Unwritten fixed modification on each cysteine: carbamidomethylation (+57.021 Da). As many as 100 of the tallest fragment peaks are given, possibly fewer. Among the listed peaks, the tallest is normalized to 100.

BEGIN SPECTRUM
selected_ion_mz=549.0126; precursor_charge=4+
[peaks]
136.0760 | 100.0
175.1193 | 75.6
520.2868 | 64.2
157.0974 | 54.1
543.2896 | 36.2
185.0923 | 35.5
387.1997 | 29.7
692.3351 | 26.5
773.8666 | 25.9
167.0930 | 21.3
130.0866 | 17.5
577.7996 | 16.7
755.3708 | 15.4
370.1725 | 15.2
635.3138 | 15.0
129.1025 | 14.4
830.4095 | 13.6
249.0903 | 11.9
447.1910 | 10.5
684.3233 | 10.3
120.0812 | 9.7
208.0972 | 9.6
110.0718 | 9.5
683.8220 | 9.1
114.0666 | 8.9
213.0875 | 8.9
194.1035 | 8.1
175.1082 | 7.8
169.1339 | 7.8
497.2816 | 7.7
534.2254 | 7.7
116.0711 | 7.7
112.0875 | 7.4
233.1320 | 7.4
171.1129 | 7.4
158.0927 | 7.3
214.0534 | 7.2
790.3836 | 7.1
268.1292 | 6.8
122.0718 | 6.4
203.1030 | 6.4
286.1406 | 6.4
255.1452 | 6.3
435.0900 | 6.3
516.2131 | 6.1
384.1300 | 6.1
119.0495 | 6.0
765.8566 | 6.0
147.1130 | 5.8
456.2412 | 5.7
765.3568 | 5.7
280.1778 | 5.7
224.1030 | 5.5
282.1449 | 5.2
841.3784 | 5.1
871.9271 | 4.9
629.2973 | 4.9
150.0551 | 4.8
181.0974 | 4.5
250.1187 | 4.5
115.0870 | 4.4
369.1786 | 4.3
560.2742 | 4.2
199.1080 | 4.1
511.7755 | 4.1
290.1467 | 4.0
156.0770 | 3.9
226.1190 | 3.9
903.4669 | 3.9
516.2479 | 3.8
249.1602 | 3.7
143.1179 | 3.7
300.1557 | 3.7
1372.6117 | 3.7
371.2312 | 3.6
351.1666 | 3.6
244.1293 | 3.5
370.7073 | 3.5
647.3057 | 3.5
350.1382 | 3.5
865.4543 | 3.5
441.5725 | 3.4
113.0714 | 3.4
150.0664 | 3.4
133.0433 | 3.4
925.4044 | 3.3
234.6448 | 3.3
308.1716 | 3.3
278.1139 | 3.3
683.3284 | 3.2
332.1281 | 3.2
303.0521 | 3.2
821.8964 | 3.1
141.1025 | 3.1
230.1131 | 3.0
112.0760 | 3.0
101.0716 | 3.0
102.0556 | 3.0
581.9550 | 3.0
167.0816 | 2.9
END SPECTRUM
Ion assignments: {"y1 +R": 175.1193, "y2 +D": 290.1467, "y3 +P": 387.1997, "y3++": 194.1035, "y5 +GV": 543.2896, "y7 +PD": 755.3708, "y8++ +R": 456.2412, "y9++ +K": 520.2868, "y10++ +D": 577.7996, "y11++ +D": 635.3138, "y12++ +N": 692.3351, "y13++ +Y": 773.8666, "y13+++": 516.2479, "y14++ +I": 830.4095, "b2 +SP": 185.0923, "b3 +T": 286.1406, "b5 +TM(ox)": 534.2254, "b6 +I": 647.3057, "y1-NH3": 158.0927, "y3-NH3": 370.1725, "y9-NH3++": 511.7755, "y12-H2O++": 683.3284, "y12-NH3++": 683.8220, "y13-NH3++": 765.3568, "y14-NH3++": 821.8964, "b2-H2O": 167.0816, "b3-H2O": 268.1292, "b4-H2O": 369.1786, "b5-H2O": 516.2131, "b6-H2O": 629.2973, "a2": 157.0974, "int. PT-CO": 171.1129, "int. TT-CO": 175.1082, "int. PT-H2O": 181.0974, "int. PT": 199.1080, "int. TT": 203.1030, "int. PD": 213.0875, "int. DK": 244.1293, "int. TM(ox)": 249.0903, "int. YN-CO": 250.1187, "int. YN": 278.1139, "int. PTT-H2O": 282.1449, "int. PTT": 300.1557, "int. TTM(ox)-H2O": 332.1281, "int. TTM(ox)": 350.1382, "int. PTTM(ox)": 447.1910, "int. DKRP": 497.2816, "int. PTTM(ox)I": 560.2742, "immonium R-NH3": 112.0875, "immonium Y": 136.0760, "y12-NH3++ 13C": 684.3233, "y13-NH3++ 13C": 765.8566}
Possible peptides:
#1 SPTTM(ox)IYNDDKRPDGVPDR: 0.99
Modifications: oxidation on M5
Formula: C91H145N27O34S
Share of listed intensity explained: 73%
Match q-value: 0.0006
Protein: Ig-like domain-containing protein (AC109901.2, D3ZE07)
Precursor neutral mass: 2192.021 Da
Residues the ladder does not order: S1-P2, T4-M5, P13-D14, G15-V16

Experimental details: The sample derives from Rattus norvegicus. Scent marks, urine or clitoral gland extracts diluted in 25 mM ammonium bicarbonate, in-solution trypsin digestion; nanoLC C18 (50 cm) 3-40% acetonitrile gradient, Q Exactive or Q Exactive HF, DDA top-10 HCD, label-free quantification. Digestion protease: trypsin.